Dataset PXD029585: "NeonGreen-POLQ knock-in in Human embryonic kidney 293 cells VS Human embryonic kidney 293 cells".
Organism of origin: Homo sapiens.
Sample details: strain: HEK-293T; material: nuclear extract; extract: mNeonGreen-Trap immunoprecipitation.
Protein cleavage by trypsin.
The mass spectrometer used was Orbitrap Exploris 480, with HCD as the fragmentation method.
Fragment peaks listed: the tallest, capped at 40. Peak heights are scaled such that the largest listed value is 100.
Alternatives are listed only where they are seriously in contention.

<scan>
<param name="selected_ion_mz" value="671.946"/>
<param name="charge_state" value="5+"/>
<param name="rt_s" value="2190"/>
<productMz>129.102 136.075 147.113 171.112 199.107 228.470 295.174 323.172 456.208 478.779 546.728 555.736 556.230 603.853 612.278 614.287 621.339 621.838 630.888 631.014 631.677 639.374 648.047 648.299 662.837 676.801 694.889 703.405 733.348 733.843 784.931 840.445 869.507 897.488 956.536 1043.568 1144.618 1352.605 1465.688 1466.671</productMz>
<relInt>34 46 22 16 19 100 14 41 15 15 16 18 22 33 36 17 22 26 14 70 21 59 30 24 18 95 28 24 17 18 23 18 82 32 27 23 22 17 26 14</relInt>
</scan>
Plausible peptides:
#1 HQKEAEEEELEIPPQYQAGGSGIHRPVAKK	0.90
Mods: none
Calculated mass: 3354.6957 Da
Bonds covered: 10 of 29
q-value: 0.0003
Source protein: RRP12-like protein (RRP12, Q5JTH9)
Location: 1197-1226
Species: Homo sapiens
Peak labels: 147.11 = y1; 603.85 = y12^2+; 639.37 = y13^2+; 703.41 = y14^2+; 784.93 = y15^2+; 897.49 = y17^2+; 631.01 = y18^3+; 555.74 = b9^2+; 612.28 = b10^2+; 1352.61 = b11; 676.80 = b11^2+; 1465.69 = b12; 733.35 = b12^2+; 129.10 = y1-H2O; 694.89 = y14-NH3^2+; 840.45 = y16-NH3^2+; 546.73 = b9-H2O^2+; 171.11 = internal GI; 323.17 = internal PPQ; 136.08 = imm(Y); 733.84 = b12^2+ 13C
Likely also present: TPTSSPASSPLVAK (2+, m/z 671.86): 199.11 = b2; 869.51 = y9; 956.54 = y10; 1043.57 = y11; 1144.62 = y12